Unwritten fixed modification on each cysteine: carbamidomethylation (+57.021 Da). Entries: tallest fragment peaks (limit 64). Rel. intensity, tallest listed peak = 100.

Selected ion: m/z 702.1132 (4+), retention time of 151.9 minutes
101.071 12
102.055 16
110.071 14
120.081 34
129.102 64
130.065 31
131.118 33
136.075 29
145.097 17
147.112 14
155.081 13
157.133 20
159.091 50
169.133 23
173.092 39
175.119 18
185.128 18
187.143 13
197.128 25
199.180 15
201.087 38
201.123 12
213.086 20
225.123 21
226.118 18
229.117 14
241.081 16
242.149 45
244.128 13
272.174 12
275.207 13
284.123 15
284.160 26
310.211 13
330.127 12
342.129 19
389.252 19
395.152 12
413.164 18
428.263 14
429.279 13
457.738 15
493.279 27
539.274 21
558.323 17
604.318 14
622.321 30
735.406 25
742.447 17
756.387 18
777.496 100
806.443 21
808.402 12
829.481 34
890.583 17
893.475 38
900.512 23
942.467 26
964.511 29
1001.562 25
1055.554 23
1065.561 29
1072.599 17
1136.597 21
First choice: LQQEKEWLLAEETAATASAIEAM[+15.9949]KK
Certainty: 0.99
Molecular formula: C122H201N31O42S
Error: -1.0 ppm
Species: Homo sapiens
Residues the ladder does not order: L1-Q2, Q3-E6, L9-T13, A22-M23
Annotation: 129.102 -> y1-H2O | 159.091 -> imm. W | 242.149 -> b2 | 893.475 -> y8 | 829.481 -> y8-CH4SO | 622.321 -> y5 | 964.511 -> y9 | 1065.561 -> y10 | 493.279 -> y4 | 942.467 -> b7 | 1001.562 -> y10-CH4SO | 735.406 -> y6 | 900.512 -> y9-CH4SO | 1055.554 -> b8 | 225.123 -> b2-NH3 | 806.443 -> y7 | 1136.597 -> y11 | 756.387 -> b6 | 226.118 -> int TAA-H2O | 558.323 -> y5-CH4SO | 1072.599 -> y11-CH4SO | 742.447 -> y7-CH4SO | 102.055 -> imm. E | 604.318 -> y12(2+) | 147.112 -> y1 | 429.279 -> y4-CH4SO | 244.128 -> int TAA | 275.207 -> y2 | 101.071 -> imm. Q | 330.127 -> int AEE

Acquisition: Material from Homo sapiens was analysed. Conditions of this sample: strain: primary human umbilical vein endothelial cells (HUVEC); material: cells; extract: nuclear protein fraction; treatment: untreated control; method: Q Exactive, data-dependent label-free. The digest was prepared with trypsin. MS/MS fragmentation: HCD.